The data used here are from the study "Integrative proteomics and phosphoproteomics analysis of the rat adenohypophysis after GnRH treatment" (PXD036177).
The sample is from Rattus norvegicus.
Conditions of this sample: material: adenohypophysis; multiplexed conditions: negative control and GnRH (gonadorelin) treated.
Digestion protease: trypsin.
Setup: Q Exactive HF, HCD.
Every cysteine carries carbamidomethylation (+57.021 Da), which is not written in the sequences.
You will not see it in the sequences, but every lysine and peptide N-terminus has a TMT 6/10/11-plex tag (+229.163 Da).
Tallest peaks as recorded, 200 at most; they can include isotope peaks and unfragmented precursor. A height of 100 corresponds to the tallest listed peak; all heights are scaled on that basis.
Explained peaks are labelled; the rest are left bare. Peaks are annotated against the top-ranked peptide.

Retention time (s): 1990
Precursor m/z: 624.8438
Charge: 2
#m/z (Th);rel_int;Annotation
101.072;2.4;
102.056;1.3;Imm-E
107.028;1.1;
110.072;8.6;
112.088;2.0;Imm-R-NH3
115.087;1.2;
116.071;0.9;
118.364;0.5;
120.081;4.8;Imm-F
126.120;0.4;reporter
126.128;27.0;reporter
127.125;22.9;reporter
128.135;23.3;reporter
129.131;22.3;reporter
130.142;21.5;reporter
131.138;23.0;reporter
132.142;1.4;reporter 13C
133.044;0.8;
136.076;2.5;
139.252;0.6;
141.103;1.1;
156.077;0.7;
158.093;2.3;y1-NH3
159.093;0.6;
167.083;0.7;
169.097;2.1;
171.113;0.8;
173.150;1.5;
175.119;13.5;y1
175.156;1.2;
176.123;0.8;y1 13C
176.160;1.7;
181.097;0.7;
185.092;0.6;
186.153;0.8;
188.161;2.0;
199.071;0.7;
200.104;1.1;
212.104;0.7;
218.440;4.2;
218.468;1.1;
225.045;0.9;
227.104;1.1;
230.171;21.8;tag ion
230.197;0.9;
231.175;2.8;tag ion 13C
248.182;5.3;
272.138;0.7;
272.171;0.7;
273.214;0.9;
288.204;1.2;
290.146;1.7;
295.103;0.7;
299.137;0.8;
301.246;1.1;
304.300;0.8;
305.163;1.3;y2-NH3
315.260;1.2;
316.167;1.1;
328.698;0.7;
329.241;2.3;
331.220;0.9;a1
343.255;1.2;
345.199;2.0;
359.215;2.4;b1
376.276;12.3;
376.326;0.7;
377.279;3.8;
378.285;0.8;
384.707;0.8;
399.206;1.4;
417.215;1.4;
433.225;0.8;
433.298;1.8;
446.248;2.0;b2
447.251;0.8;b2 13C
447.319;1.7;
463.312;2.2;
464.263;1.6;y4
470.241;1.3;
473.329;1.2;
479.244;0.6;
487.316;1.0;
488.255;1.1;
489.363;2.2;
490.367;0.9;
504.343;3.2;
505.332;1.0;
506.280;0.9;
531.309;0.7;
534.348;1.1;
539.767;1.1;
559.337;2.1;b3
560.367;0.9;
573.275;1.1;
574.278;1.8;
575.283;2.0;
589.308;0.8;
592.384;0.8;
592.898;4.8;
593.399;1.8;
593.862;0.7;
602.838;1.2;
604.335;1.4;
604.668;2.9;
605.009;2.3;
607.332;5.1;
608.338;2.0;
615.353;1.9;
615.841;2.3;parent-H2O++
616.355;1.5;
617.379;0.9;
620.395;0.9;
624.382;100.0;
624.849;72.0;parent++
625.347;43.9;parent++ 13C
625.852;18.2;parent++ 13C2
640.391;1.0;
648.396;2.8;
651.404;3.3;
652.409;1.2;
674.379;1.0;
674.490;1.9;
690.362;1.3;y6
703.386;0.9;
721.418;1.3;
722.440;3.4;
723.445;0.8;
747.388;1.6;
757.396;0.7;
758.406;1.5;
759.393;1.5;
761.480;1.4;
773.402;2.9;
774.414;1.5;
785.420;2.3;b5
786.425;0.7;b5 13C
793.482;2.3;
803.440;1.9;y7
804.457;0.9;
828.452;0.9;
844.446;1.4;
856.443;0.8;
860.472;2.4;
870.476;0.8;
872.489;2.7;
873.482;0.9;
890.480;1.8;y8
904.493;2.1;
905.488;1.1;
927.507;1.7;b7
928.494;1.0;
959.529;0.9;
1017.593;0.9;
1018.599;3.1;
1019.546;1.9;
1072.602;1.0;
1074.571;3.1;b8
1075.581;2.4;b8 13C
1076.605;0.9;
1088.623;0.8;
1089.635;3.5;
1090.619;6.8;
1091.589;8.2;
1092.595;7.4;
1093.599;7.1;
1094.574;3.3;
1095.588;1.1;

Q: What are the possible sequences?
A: ESLPEAAFR
Confidence: near certain, 99%

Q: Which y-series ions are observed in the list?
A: y1, y4, y6, y7 and y8.

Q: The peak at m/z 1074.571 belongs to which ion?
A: The peak at m/z 1074.571 belongs to b8, i.e. the first 8 residues (ESLPEAAF), charge 1+.